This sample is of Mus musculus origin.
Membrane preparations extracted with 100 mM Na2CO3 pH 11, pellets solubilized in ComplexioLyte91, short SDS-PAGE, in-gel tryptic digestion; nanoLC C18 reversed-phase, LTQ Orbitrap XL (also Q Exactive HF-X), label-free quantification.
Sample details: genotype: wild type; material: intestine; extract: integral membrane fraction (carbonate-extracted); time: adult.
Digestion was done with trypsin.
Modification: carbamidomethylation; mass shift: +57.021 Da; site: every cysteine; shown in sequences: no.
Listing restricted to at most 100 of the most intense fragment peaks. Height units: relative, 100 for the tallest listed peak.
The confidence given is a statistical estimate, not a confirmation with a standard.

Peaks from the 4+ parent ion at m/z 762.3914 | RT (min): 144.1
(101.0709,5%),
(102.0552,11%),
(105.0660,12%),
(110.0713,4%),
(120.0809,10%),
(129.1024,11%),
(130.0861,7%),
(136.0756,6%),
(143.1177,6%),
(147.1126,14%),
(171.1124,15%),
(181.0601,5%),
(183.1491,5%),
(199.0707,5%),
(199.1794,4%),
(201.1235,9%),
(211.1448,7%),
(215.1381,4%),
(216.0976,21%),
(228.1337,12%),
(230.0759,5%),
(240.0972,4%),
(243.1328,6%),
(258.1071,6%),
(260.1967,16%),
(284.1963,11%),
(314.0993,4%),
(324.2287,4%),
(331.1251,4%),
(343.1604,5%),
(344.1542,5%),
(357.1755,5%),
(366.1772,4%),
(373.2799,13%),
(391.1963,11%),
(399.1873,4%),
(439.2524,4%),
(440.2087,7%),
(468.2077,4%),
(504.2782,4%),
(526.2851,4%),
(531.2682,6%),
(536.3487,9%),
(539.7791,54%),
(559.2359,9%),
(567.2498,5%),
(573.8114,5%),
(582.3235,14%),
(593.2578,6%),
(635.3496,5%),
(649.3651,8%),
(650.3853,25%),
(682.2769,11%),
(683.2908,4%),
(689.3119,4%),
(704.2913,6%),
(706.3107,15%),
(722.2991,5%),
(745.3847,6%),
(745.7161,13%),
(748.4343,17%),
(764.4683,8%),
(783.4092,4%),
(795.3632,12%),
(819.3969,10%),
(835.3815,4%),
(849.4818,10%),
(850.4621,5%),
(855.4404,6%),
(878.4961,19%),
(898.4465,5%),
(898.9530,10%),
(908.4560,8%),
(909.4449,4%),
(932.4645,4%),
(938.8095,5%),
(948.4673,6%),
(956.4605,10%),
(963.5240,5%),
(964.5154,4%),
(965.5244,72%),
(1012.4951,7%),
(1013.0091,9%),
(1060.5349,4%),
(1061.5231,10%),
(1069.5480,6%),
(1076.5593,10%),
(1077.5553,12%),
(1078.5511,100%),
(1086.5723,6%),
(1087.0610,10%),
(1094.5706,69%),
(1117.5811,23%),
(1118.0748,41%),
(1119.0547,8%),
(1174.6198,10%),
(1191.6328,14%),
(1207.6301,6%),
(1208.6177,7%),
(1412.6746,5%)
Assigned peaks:
559.2359 → y4
706.3107 → y5 +F
819.3969 → y6 +L
932.4645 → y7 +L
1061.5231 → y8 +E
531.2682 → y8++
1412.6746 → y11 +GFF
898.4465 → y15++
1012.4951 → y17++ +LD
1117.5811 → y19++ +PL
745.3847 → y19+++
216.0976 → b2 +SQ
344.1542 → b3 +Q
1060.5349 → y18-NH3++
199.0707 → b2-NH3
683.2908 → b7-NH3
101.0709 → immonium Q
102.0552 → immonium E
110.0713 → immonium H
120.0809 → immonium F
745.7161 → y19+++ M+1
898.9530 → y15++ M+1
1118.0748 → y19++ M+1
Peptide: SQQEGGILPLLDSPAKGFFELLFSHCR [0.90]
Modifications: only the fixed ones
Chemical formula: C138H212N36O40S
Monoisotopic mass: 3045.5382 Da
Explained intensity: 21%
Protein match: UDP-glucuronosyltransferase 1A7 (Ugt1a7, Q6ZQM8)
Probable second peptide in the scan: IGLLDHVTNDIESDINYLLK (3+, m/z 762.41): y1 147.1126, b2 171.1124, y2 260.1967, b3 284.1963, y3 373.2799, b6 649.3651, y5 650.3853, b7 748.4343, b8 849.4818, y7 878.4961, b9 963.5240, y8 965.5244, b10 1078.5511, y9 1094.5706, b11 1191.6328